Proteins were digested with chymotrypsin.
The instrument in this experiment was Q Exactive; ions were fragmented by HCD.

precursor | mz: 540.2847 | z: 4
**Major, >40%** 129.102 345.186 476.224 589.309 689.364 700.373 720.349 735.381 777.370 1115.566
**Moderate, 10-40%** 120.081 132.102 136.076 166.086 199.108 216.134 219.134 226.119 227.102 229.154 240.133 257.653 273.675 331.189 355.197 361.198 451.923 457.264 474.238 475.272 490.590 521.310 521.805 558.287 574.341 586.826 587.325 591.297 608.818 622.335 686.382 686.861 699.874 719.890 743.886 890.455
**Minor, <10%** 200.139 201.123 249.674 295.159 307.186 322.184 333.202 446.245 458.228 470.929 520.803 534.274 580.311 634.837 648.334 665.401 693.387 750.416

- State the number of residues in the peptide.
  It contains 18 residues.

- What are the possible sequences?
  * SKKMVDPEKPQLGMIDRW (very strong, 99%)

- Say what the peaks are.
  361.198 is y2, 476.224 is y3, 589.309 is y4, 295.159 is y4 2+, 720.349 is y5, 777.370 is y6, 890.455 is y7, 1115.566 is y9, 558.287 is y9 2+, 622.335 is y10 2+, 686.861 is y11 2+, 735.381 is y12 2+, 490.590 is y12 3+, 648.334 is y16 3+, 216.134 is b2, 475.272 is b4, 574.341 is b5, 689.364 is b6, 345.186 is b6 2+, 634.837 is b11 2+, 719.890 is b13 2+, 199.108 is b2-NH3, 226.119 is int. PQ, 227.102 is int. PE, 355.197 is int. PEK, 474.238 is int. KMVD, 580.311 is int. PEKPQ

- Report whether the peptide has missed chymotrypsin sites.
  Yes: after L12 (1 in all).